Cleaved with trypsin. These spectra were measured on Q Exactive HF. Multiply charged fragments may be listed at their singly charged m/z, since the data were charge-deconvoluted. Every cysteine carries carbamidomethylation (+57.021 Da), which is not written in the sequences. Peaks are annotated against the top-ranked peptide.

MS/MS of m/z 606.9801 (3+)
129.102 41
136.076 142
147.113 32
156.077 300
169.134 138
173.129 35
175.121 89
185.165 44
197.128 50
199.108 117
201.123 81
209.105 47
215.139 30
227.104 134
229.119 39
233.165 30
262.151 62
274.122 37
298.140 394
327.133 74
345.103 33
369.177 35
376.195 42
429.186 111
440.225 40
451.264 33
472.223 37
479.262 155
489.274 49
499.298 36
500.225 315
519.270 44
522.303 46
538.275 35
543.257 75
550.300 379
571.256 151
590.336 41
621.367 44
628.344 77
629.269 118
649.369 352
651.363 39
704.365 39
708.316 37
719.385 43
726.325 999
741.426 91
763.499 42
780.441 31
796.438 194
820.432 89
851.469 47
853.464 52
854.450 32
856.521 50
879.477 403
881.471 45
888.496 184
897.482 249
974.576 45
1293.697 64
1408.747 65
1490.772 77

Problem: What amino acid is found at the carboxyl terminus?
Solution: H (histidine).

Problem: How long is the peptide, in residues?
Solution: 17 residues in total.

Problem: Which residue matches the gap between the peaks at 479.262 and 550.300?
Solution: Subtraction gives 71.038, which matches the residue mass of alanine (A) (71.037).

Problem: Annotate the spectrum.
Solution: 156.077 is y1; 500.225 is y5; 629.269 is y6; 726.325 is y7; 229.119 is b2; 479.262 is b4; 550.300 is b5; 649.369 is b6; 796.438 is b7; 897.482 is b8; 209.105 is y2-H2O; 708.316 is y7-H2O; 879.477 is b8-H2O; 201.123 is a2; 451.264 is a4; 522.303 is a5; 169.134 is int. PV-CO; 197.128 is int. PV; 199.108 is int. TP; 227.104 is int. PE; 274.122 is int. AMA; 298.140 is int. PEA; 571.256 is int. PEAMAA

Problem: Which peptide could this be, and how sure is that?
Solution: DLLHAVFTPVPEAMAAH, probability 0.99

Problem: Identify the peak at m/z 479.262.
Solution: The peak at m/z 479.262 belongs to b4, i.e. the first 4 residues (DLLH), charge 1+.

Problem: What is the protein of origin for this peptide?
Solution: V-type proton ATPase subunit G (SMACR_08677, A0A8S8ZHG3), residues 155 to 171.